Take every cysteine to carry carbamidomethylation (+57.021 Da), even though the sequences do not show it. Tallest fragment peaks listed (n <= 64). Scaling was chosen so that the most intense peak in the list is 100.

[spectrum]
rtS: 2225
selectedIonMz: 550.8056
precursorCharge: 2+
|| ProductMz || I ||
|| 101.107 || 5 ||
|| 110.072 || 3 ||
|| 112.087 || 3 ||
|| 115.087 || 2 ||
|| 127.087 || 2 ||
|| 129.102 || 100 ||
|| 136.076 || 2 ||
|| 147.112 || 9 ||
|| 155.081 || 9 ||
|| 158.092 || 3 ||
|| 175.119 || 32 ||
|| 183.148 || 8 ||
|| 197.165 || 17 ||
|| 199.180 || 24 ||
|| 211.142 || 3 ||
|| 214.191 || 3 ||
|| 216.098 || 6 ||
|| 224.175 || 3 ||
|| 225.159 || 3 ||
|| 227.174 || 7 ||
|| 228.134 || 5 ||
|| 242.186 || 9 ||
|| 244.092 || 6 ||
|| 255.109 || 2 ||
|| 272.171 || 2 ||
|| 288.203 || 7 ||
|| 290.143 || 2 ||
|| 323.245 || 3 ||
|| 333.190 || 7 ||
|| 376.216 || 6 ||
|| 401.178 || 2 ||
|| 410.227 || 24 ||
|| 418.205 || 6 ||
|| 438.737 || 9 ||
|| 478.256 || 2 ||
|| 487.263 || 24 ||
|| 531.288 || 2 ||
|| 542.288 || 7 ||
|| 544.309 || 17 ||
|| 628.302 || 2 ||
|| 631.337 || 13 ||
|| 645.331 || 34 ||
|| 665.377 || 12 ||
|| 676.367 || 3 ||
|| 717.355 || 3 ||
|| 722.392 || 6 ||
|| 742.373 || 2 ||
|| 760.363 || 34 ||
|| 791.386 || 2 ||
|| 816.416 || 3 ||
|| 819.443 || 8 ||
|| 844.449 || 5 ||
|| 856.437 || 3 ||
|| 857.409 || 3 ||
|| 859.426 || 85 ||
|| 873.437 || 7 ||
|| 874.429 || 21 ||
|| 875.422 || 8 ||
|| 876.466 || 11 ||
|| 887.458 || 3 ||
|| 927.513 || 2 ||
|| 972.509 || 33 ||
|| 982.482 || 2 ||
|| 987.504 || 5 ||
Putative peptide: KIVDNIQDR
Reliability: very strong, 99%
Mods: none; Molecular formula: C46H81N15O16; Monoisotopic mass: 1099.5986 Da; Explained intensity: 39%; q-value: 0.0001; Neutral mass: 1099.597 Da
Peak annotations: 175.119 is y1 +R | 290.143 is y2 +D | 418.205 is y3 +Q | 531.288 is y4 +I | 645.331 is y5 +N | 760.363 is y6 +D | 859.426 is y7 +V | 972.509 is y8 +I | 242.186 is b2 +KI | 158.092 is y1-NH3 | 401.178 is y3-NH3 | 628.302 is y5-NH3 | 224.175 is b2-H2O | 225.159 is b2-NH3 | 323.245 is b3-H2O | 101.107 is a1 | 214.191 is a2 | 542.288 is parent-NH3^2 | 112.087 is immonium R-NH3

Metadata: Cleavage enzyme: trypsin. Acquired on Q Exactive.